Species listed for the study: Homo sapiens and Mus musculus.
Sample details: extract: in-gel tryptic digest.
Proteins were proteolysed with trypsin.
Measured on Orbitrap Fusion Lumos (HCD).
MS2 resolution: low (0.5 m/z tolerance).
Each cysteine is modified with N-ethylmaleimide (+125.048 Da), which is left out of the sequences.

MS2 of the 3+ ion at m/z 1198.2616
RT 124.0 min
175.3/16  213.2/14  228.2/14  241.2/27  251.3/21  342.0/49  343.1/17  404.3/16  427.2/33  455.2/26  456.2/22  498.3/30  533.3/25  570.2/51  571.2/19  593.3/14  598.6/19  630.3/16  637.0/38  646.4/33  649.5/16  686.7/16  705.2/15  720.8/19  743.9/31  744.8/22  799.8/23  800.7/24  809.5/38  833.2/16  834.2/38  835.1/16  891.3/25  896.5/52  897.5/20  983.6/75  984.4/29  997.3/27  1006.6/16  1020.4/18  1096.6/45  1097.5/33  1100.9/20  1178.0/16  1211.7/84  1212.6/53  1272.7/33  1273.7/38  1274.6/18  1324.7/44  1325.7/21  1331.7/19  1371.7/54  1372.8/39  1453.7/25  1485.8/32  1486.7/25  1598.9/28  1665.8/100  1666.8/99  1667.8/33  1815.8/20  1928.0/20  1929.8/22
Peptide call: no reliable match
Precursor neutral mass: 3591.763 Da